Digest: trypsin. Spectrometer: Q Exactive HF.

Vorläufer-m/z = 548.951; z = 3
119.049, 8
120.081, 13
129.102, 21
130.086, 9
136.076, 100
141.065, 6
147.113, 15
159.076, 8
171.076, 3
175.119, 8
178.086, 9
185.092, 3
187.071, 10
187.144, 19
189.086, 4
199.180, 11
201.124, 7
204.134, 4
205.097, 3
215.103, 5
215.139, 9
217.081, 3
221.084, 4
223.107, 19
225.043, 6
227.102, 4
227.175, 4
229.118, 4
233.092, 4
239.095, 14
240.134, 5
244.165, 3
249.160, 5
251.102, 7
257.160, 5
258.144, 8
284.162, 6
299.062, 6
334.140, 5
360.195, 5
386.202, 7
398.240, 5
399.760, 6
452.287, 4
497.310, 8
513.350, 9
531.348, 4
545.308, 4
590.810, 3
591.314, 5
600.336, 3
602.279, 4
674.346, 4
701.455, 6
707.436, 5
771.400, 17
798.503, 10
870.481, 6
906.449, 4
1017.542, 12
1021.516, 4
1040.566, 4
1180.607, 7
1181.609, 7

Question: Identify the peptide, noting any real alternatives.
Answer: {"YSTLYFNRPEVQK": "high, 99%"}

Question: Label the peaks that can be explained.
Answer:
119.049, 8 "unassigned"
120.081, 13 "immonium F"
129.102, 21 "y1-H2O"
130.086, 9 "y1-NH3"
136.076, 100 "immonium Y"
141.065, 6 "unassigned"
147.113, 15 "y1"
159.076, 8 "unassigned"
171.076, 3 "unassigned"
175.119, 8 "unassigned"
178.086, 9 "unassigned"
185.092, 3 "unassigned"
187.071, 10 "unassigned"
187.144, 19 "unassigned"
189.086, 4 "unassigned"
199.180, 11 "unassigned"
201.124, 7 "unassigned"
204.134, 4 "unassigned"
205.097, 3 "unassigned"
215.103, 5 "unassigned"
215.139, 9 "unassigned"
217.081, 3 "unassigned"
221.084, 4 "unassigned"
223.107, 19 "a2"
225.043, 6 "unassigned"
227.102, 4 "unassigned"
227.175, 4 "unassigned"
229.118, 4 "unassigned"
233.092, 4 "b2-H2O"
239.095, 14 "unassigned"
240.134, 5 "unassigned"
244.165, 3 "unassigned"
249.160, 5 "unassigned"
251.102, 7 "b2"
257.160, 5 "y2-H2O"
258.144, 8 "y2-NH3"
284.162, 6 "unassigned"
299.062, 6 "unassigned"
334.140, 5 "b3-H2O"
360.195, 5 "unassigned"
386.202, 7 "unassigned"
398.240, 5 "unassigned"
399.760, 6 "unassigned"
452.287, 4 "unassigned"
497.310, 8 "unassigned"
513.350, 9 "unassigned"
531.348, 4 "unassigned"
545.308, 4 "unassigned"
590.810, 3 "y9++"
591.314, 5 "unassigned"
600.336, 3 "y5"
602.279, 4 "unassigned"
674.346, 4 "unassigned"
701.455, 6 "unassigned"
707.436, 5 "unassigned"
771.400, 17 "unassigned"
798.503, 10 "unassigned"
870.481, 6 "y7"
906.449, 4 "unassigned"
1017.542, 12 "y8"
1021.516, 4 "unassigned"
1040.566, 4 "unassigned"
1180.607, 7 "y9"
1181.609, 7 "y9 isotope"

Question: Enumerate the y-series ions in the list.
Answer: y1, y5, y7, y8 and y9.

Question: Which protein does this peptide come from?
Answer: Carboxypeptidase (LOC100796815, I1MNL7), residues 313 to 325; the same sequence is also encoded elsewhere (other genes: 1).

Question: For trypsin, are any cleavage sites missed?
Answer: No missed cleavages.